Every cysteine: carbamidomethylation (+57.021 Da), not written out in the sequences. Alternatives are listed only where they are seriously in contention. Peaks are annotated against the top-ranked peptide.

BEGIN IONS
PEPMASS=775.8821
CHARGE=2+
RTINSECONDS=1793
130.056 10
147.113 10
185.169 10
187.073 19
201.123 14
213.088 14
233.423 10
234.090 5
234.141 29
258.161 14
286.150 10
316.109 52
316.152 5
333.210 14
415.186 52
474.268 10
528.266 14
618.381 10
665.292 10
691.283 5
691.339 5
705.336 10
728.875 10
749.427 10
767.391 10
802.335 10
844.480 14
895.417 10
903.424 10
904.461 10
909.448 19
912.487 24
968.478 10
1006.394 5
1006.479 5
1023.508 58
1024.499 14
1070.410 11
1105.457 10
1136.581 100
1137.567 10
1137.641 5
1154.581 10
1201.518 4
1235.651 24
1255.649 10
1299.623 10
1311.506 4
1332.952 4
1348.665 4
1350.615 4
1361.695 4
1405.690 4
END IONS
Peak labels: y1 = 147.11, y2 = 234.14, y3 = 333.21, y6 = 618.38, y7 = 749.43, y8 = 909.45, y9 = 1023.51, y10 = 1136.58, y11 = 1235.65, b2 = 187.07, b3 = 316.11, b4 = 415.19, b5 = 528.27, b7 = 802.34, b10 = 1105.46, y9-NH3 = 1006.48, b11-NH3 = 1201.52, b12-H2O = 1299.62
Matches:
1. DAEVLNCMTALVSK (0.99)
Mods: only the fixed ones
Mass error: +1.1 ppm
Intensity explained: 59%
Bond coverage: 11 of 13
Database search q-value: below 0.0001
Measured neutral mass: 1549.750 Da

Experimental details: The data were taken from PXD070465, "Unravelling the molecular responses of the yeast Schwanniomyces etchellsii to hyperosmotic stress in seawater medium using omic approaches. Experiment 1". The sample: organism: Schwanniomyces etchellsii; strain: CECT 11406; material: yeast cells. The peptides result from digestion with trypsin. Acquisition instrument: TripleTOF 6600+.